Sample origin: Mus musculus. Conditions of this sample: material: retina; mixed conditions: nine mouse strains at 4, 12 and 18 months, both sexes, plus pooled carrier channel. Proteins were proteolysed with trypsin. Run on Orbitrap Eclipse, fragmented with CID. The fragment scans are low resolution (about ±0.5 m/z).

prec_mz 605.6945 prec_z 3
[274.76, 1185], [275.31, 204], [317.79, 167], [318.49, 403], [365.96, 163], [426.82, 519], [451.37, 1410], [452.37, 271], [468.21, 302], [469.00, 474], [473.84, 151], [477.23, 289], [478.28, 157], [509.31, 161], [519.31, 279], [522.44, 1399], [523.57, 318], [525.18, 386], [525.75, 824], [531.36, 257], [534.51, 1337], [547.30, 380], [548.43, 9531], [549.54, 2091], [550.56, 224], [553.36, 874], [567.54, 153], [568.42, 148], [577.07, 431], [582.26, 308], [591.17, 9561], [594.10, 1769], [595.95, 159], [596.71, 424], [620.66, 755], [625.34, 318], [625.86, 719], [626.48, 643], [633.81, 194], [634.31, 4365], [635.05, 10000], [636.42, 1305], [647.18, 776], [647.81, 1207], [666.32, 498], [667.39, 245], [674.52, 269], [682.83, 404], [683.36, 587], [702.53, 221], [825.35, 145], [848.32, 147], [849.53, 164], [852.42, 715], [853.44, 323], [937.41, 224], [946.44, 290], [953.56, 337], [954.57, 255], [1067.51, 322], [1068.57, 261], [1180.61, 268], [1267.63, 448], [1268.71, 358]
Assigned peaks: 274.76 is y2^2, 451.37 is y1, 452.37 is y1 M+1, 477.23 is b5^2, 519.31 is b2, 525.75 is b6-18^2 or b6-17^2, 531.36 is y2-17, 534.51 is b6^2, 548.43 is y2, 549.54 is y2 M+1, 591.17 is b7^2, 625.34 is b8-18^2, 634.31 is b8^2, 666.32 is b3, 667.39 is b3 M+1, 682.83 is b9^2, 852.42 is b4, 853.44 is b4 M+1, 953.56 is b5, 954.57 is b5 M+1, 1067.51 is b6, 1068.57 is b6 M+1, 1180.61 is b7, 1267.63 is b8, 1268.71 is b8 M+1
First choice: [TMTpro]-TIFWTNLSPK[TMTpro] (confident, 99%)
Bond coverage: 8 of 9
Source protein: Superoxide dismutase [Mn], mitochondrial (Sod2, P09671)
Position in protein: 99-108
Protein's organism: Mus musculus
Peptide ends: one end was not made by the enzyme
Order not shown by the fragments: T1-I2